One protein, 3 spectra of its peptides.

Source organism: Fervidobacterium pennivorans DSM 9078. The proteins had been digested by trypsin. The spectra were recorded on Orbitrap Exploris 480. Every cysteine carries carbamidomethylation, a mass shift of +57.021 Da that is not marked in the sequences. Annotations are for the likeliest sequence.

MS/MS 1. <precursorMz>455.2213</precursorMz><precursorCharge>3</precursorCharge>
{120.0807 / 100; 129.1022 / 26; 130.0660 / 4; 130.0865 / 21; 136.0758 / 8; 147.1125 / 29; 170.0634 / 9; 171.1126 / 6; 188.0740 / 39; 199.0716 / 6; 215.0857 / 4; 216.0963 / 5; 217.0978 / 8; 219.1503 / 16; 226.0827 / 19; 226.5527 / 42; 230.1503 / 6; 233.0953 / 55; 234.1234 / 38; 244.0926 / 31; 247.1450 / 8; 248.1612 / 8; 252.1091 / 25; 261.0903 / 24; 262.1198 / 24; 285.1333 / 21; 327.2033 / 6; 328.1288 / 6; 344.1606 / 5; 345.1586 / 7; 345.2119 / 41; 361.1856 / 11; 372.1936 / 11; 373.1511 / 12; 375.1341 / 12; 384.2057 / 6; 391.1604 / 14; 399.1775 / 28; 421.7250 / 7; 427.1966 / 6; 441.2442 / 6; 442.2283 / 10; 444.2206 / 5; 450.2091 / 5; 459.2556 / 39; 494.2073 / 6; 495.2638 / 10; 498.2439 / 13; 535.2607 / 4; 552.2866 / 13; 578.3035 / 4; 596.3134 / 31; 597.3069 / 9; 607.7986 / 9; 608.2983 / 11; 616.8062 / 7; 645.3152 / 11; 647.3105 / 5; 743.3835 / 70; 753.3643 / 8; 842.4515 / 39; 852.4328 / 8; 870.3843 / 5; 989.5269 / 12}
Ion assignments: 147.1125 (y1) | 248.1612 (y2) | 345.2119 (y3) | 459.2556 (y4) | 596.3134 (y5) | 743.3835 (y6) | 372.1936 (y6²⁺) | 842.4515 (y7) | 421.7250 (y7²⁺) | 989.5269 (y8) | 495.2638 (y8²⁺) | 552.2866 (y9²⁺) | 616.8062 (y10²⁺) | 261.0903 (b2) | 375.1341 (b3) | 129.1022 (y1-H2O) | 130.0865 (y1-NH3) | 230.1503 (y2-H2O) | 327.2033 (y3-H2O) | 441.2442 (y4-H2O) | 442.2283 (y4-NH3) | 578.3035 (y5-H2O) | 607.7986 (y10-H2O²⁺) | 608.2983 (y10-NH3²⁺) | 233.0953 (a2) | 216.0963 (int EN-CO) | 219.1503 (int FV-CO) | 226.0827 (int EN-H2O) | 234.1234 (int NF-CO) | 244.0926 (int EN) | 247.1450 (int FV) | 252.1091 (int HN) | 262.1198 (int NF) | 285.1333 (int FH) | 361.1856 (int NFV) | 373.1511 (int ENF-H2O) | 384.2057 (int VFH) | 391.1604 (int ENF) | 399.1775 (int FHN) | 450.2091 (int HNPT) | 498.2439 (int VFHN) | 120.0807 (imm(F))
Peptide: MENFVFHNPTK (prob. 99%)

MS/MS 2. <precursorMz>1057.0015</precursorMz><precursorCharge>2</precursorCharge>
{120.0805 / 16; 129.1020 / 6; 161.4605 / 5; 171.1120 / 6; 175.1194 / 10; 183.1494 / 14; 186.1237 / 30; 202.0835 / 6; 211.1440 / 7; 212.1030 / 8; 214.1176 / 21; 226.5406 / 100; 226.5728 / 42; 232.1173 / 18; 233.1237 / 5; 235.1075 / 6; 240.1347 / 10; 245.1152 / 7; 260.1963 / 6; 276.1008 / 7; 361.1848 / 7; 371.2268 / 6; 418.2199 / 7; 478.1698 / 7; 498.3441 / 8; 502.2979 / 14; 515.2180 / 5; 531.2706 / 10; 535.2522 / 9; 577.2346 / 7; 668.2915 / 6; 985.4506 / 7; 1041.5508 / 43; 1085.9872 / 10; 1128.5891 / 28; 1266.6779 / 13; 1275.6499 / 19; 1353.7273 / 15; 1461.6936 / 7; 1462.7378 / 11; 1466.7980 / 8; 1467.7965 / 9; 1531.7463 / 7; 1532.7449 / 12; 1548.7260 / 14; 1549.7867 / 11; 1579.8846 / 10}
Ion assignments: 260.1963 (y2) | 502.2979 (y4) | 1041.5508 (y9) | 1128.5891 (y10) | 1275.6499 (y11) | 1461.6936 (y13) | 1548.7260 (y14) | 214.1176 (b2) | 361.1848 (b3) | 129.1020 (y1-H2O) | 371.2268 (y3-NH3) | 1531.7463 (y14-NH3) | 186.1237 (a2) | 120.0805 (imm(F)) | 1532.7449 (y14-NH3+i)
Peptide: NVFGM(ox)SGEFSPDDVINQLK (prob. 99%)

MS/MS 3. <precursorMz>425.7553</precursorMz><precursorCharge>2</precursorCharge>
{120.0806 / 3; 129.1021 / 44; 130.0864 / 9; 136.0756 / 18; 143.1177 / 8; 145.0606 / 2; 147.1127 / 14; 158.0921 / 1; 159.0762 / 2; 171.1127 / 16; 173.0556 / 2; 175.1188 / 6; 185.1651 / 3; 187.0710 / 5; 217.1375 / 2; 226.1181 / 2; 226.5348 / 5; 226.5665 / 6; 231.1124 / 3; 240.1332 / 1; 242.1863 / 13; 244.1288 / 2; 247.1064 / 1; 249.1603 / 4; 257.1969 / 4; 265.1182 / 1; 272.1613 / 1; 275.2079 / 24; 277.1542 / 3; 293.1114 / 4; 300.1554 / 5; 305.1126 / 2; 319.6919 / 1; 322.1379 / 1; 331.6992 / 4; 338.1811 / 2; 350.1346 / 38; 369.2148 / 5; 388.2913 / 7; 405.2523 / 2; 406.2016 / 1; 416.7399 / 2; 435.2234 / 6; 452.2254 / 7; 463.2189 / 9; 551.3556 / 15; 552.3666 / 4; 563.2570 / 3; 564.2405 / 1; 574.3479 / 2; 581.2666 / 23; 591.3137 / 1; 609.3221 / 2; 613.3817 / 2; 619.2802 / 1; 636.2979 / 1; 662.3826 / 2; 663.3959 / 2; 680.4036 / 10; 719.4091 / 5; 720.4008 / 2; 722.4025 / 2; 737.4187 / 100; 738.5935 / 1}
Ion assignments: 147.1127 (y1) | 275.2079 (y2) | 388.2913 (y3) | 551.3556 (y4) | 680.4036 (y5) | 737.4187 (y6) | 369.2148 (y6²⁺) | 171.1127 (b2) | 300.1554 (b3) | 463.2189 (b4) | 129.1021 (y1-H2O) | 130.0864 (y1-NH3) | 257.1969 (y2-H2O) | 662.3826 (y5-H2O) | 331.6992 (y5-H2O²⁺) | 719.4091 (y6-H2O) | 143.1177 (a2) | 272.1613 (a3) | 435.2234 (a4) | 159.0762 (int GE-CO) | 187.0710 (int GE) | 242.1863 (int LK) | 249.1603 (int YL-CO) | 265.1182 (int EY-CO) | 277.1542 (int YL) | 293.1114 (int EY) | 350.1346 (int GEY) | 405.2523 (int YLK) | 136.0756 (imm(Y))
Peptide: IGEYLKK (prob. 99%)

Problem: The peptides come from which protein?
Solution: Fe-dependent oxidoreductase, alcohol dehydrogenase (Ferpe_1959, H9UER4).

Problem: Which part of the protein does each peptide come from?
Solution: MENFVFHNPTK (1-11), IGEYLKK (22-28), NVFGMSGEFSPDDVINQLK (312-330).

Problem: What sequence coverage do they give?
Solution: 37 of 385 residues; coverage 10%.